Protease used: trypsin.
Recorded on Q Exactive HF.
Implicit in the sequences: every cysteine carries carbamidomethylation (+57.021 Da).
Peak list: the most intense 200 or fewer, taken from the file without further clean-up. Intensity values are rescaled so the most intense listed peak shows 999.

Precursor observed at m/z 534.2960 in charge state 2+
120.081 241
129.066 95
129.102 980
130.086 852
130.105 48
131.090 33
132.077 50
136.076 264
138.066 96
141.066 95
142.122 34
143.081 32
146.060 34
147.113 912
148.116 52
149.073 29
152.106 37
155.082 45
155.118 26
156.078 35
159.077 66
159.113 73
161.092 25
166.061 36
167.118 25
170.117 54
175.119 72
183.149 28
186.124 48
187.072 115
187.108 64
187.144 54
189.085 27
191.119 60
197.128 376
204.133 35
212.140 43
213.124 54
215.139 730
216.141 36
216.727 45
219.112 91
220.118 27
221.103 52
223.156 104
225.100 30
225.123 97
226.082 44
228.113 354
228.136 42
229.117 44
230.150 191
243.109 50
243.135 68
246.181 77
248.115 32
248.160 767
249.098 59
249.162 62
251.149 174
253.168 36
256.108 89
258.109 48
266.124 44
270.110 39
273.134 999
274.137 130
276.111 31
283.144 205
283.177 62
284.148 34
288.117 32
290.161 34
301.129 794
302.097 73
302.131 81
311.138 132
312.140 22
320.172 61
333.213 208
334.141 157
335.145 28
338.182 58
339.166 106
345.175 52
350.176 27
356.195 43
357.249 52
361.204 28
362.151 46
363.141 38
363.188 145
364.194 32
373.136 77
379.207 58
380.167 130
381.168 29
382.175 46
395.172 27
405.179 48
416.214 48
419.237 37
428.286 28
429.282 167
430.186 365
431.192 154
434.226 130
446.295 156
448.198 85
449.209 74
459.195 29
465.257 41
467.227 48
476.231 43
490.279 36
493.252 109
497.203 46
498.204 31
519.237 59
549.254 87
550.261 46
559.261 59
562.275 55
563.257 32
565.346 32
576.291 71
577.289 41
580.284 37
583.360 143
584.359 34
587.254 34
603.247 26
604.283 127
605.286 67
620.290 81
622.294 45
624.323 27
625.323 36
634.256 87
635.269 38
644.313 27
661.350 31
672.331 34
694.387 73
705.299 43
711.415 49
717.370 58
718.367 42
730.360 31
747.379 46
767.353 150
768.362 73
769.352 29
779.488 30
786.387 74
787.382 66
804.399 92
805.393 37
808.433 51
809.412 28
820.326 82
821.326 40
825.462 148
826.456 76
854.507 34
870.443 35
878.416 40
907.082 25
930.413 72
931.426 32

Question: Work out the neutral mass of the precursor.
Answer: (m/z − 1.00728) × 2 = 1066.577 Da.

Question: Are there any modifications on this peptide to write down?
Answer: No modification to report.

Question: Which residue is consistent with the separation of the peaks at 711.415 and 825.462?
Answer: The residue mass of asparagine (N) is 114.043, which matches the gap of 114.047.

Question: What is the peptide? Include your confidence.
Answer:
* ELNQHLSVK (0.99)

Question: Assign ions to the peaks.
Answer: 129.102: y1-H2O+, 130.086: y1-NH3+, 130.105: y1-H2O+ M+1, 131.090: y1-NH3+ M+1, 147.113: y1+, 148.116: y1+ M+1, 215.139: a2+, 216.141: a2+ M+1, 225.123: b2-H2O+, 243.135: b2+, 246.181: y2+, 283.177: y5-H2O++, 320.172: int(HLS-H2O), 333.213: y3+, 338.182: int(HLS), 339.166: b3-H2O+, 356.195: int(LNQ), 379.207: int(QHL), 380.167: int(NQH), 381.168: int(NQH) M+1, 428.286: y4-H2O+, 446.295: y4+, 467.227: b4-H2O+, 493.252: int(LNQH), 565.346: y5-H2O+, 583.360: y5+, 584.359: y5+ M+1, 604.283: b5-H2O+, 605.286: b5-H2O+ M+1, 622.294: b5+, 694.387: y6-NH3+, 711.415: y6+, 717.370: b6-H2O+, 718.367: b6-H2O+ M+1, 804.399: b7-H2O+, 808.433: y7-NH3+, 825.462: y7+
Likely interfering peptide: HYFADADTK [z=2] - 248.160: y2+, 301.129: b2+, 363.188: y3+, 434.226: y4+, 448.198: b3+, 519.237: b4+, 549.254: y5+, 620.290: y6+, 705.299: b6+, 767.353: y7+, 820.326: b7+